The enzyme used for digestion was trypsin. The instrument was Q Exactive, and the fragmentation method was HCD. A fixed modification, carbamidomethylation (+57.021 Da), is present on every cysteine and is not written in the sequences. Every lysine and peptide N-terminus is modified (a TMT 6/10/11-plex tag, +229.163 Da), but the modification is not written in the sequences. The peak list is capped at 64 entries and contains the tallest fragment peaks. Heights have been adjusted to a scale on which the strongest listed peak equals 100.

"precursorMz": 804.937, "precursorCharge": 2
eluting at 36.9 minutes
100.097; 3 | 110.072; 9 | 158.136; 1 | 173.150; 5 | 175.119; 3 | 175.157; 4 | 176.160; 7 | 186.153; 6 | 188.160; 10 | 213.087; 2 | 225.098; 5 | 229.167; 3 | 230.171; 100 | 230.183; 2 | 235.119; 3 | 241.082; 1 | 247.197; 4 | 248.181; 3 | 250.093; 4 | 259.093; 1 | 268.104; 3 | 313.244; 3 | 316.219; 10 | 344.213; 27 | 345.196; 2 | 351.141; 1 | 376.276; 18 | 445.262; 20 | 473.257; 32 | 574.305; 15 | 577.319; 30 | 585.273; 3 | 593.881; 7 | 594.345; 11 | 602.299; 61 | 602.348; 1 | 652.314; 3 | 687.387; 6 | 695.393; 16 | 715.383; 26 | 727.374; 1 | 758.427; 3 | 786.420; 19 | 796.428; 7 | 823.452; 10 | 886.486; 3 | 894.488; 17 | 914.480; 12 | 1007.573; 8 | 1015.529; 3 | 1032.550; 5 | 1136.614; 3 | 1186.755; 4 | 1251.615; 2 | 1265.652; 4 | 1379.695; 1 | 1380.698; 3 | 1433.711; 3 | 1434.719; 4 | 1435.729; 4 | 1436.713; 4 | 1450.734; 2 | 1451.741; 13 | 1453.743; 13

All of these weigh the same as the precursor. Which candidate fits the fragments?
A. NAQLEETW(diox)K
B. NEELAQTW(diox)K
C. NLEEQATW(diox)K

Option B.

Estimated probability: 90%
Assigned peaks:
376.276 y1
594.345 y2
695.393 y3
823.452 y4
894.488 y5
1007.573 y6
1136.614 y7
1265.652 y8
344.213 b1
473.257 b2
602.299 b3
715.383 b4
786.420 b5
914.480 b6
1015.529 b7
577.319 y2-NH3
585.273 b3-NH3
316.219 a1
445.262 a2
574.305 a3
687.387 a4
758.427 a5
886.486 a6
796.428 precursor-NH3^2+
241.082 internal EE-H2O
259.093 internal EE
230.171 intact tag